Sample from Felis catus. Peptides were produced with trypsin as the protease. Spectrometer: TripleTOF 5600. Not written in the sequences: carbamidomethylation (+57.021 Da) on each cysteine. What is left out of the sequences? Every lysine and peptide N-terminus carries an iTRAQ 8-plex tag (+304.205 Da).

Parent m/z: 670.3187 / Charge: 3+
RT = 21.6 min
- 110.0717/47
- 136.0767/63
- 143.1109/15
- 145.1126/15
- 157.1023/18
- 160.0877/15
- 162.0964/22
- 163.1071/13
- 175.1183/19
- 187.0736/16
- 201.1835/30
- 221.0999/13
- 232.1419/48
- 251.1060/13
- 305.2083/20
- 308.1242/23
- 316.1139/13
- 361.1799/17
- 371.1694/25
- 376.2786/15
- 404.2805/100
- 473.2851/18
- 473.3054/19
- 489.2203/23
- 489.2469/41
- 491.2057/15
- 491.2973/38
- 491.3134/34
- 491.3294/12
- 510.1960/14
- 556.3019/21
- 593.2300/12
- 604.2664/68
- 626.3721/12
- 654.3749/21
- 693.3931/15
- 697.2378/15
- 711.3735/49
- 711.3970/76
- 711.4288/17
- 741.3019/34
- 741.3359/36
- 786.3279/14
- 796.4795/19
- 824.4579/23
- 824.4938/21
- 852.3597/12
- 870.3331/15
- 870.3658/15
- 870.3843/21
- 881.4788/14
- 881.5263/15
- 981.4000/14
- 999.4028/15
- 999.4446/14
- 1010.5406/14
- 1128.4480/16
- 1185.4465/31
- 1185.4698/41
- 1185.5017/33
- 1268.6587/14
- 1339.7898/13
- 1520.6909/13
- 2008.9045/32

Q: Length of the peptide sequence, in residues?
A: 15 residues in total.

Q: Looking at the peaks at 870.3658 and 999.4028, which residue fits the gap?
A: Spacing 129.0370 -> glutamate (E), residue mass 129.0426.

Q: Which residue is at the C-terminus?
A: Arginine (R)

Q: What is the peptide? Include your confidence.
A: VSYGIGEEEHDQEGR
Posterior probability: 0.99

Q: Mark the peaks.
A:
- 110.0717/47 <imm H>
- 136.0767/63 <imm Y>
- 143.1109/15 <unknown>
- 145.1126/15 <unknown>
- 157.1023/18 <unknown>
- 160.0877/15 <unknown>
- 162.0964/22 <unknown>
- 163.1071/13 <unknown>
- 175.1183/19 <y(1)>
- 187.0736/16 <unknown>
- 201.1835/30 <unknown>
- 221.0999/13 <unknown>
- 232.1419/48 <y(2)>
- 251.1060/13 <unknown>
- 305.2083/20 <unknown>
- 308.1242/23 <internal-SYG>
- 316.1139/13 <internal-GEE>
- 361.1799/17 <y(3)>
- 371.1694/25 <y(6)^2>
- 376.2786/15 <unknown>
- 404.2805/100 <b(1)>
- 473.2851/18 <unknown>
- 473.3054/19 <b(2)-18>
- 489.2203/23 <unknown>
- 489.2469/41 <y(4)>
- 491.2057/15 <y(8)-18^2>
- 491.2973/38 <unknown>
- 491.3134/34 <b(2)>
- 491.3294/12 <unknown>
- 510.1960/14 <internal-EHDQ>
- 556.3019/21 <unknown>
- 593.2300/12 <unknown>
- 604.2664/68 <y(5)>
- 626.3721/12 <a(3)>
- 654.3749/21 <b(3)>
- 693.3931/15 <b(4)-18>
- 697.2378/15 <unknown>
- 711.3735/49 <unknown>
- 711.3970/76 <b(4)>
- 711.4288/17 <unknown>
- 741.3019/34 <unknown>
- 741.3359/36 <y(6)>
- 786.3279/14 <unknown>
- 796.4795/19 <a(5)>
- 824.4579/23 <unknown>
- 824.4938/21 <b(5)>
- 852.3597/12 <y(7)-18>
- 870.3331/15 <unknown>
- 870.3658/15 <y(7)>
- 870.3843/21 <unknown>
- 881.4788/14 <unknown>
- 881.5263/15 <unknown>
- 981.4000/14 <y(8)-18>
- 999.4028/15 <y(8)>
- 999.4446/14 <unknown>
- 1010.5406/14 <b(7)>
- 1128.4480/16 <y(9)>
- 1185.4465/31 <unknown>
- 1185.4698/41 <y(10)>
- 1185.5017/33 <unknown>
- 1268.6587/14 <unknown>
- 1339.7898/13 <unknown>
- 1520.6909/13 <b(11)>
- 2008.9045/32 <unknown>

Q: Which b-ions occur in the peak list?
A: b1, b2, b3, b4, b5, b7 and b11.

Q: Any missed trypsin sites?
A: None present.

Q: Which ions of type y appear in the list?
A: y1, y2, y3, y4, y5, y6, y7, y8, y9 and y10.

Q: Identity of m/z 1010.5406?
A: The identity of the m/z 1010.5406 peak is b(7): the first 7 residues (VSYGIGE), charge 1+.